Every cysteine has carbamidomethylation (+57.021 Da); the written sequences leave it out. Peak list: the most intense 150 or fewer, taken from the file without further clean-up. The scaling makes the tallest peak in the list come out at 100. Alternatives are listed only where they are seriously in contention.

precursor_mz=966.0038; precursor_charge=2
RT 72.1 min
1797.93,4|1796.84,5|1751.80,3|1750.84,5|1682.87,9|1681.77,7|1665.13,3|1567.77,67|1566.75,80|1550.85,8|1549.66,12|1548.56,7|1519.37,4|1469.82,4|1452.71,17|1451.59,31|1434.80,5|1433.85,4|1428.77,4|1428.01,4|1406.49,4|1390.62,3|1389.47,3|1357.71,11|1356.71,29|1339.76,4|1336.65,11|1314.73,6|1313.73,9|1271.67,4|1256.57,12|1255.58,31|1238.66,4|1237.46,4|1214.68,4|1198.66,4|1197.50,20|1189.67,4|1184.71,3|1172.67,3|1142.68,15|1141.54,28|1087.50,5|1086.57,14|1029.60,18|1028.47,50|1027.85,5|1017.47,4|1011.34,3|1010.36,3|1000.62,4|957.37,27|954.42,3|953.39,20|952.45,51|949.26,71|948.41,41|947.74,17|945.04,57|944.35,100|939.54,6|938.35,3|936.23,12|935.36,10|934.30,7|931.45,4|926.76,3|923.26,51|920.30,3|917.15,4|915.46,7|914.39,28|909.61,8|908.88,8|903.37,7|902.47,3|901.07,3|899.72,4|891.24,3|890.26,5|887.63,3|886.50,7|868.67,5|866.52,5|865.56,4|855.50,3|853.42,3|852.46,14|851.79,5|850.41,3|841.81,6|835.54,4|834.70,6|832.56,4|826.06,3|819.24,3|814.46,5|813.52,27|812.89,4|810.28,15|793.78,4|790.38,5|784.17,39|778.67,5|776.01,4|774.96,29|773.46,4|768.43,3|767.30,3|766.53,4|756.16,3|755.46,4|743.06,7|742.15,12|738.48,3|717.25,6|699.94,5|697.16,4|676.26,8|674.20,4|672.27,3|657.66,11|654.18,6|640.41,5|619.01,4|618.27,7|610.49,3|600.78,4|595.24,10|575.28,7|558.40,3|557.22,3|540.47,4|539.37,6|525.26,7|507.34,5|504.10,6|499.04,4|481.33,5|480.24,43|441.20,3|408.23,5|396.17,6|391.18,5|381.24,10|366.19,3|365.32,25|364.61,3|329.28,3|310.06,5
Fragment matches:
m/z 310.06: y2
m/z 381.24: y3
m/z 480.24: y4
m/z 595.24: y5
m/z 742.15: y6
m/z 813.52: y7
m/z 914.39: y8
m/z 1028.47: y9
m/z 1141.54: y10
m/z 1255.58: y11
m/z 1356.71: y12
m/z 1469.82: y13
m/z 1566.75: y14
m/z 784.17: y14++
m/z 1681.77: y15
m/z 1796.84: y16
m/z 365.32: b3
m/z 575.28: b5
m/z 676.26: b6
m/z 790.38: b7
m/z 903.37: b8
m/z 1017.47: b9
m/z 1189.67: b11
m/z 1336.65: b12
m/z 1451.59: b13
m/z 1750.84: b16
m/z 1549.66: y14-NH3
m/z 774.96: y14-H2O++
m/z 557.22: b5-H2O
m/z 886.50: b8-NH3
m/z 366.19: b3 M+1
m/z 481.33: y4 M+1
m/z 743.06: y6 M+1
m/z 814.46: y7 M+1
m/z 887.63: b8-NH3 M+1
m/z 915.46: y8 M+1
m/z 1029.60: y9 M+1
m/z 1142.68: y10 M+1
m/z 1256.57: y11 M+1
m/z 1357.71: y12 M+1
m/z 1567.77: y14 M+1
m/z 1682.87: y15 M+1
m/z 1751.80: b16 M+1
m/z 1797.93: y16 M+1
Ranking: {"K[+6.0201]DDPLTNLNTAFDVAER[+6.0201]": "almost certain"}
Chemical formula: C70[13C]12H131N23O30 | Monoisotopic mass: 1929.9835 Da | Precursor error: +5.0 ppm | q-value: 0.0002 | Protein: Alpha-actinin-1 (Actn1, Q7TPR4)

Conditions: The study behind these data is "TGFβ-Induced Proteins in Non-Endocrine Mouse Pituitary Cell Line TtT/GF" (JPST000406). Biological source: Mus musculus. Sample details: strain: TtT/GF; material: cultured cells; silac mix: vehicle (light) and SB431542 TGFβ receptor I inhibitor (heavy); fraction: fraction 2. Digested with trypsin. Spectrometer: LTQ Orbitrap. Expect fragment mass errors of up to 0.5 m/z.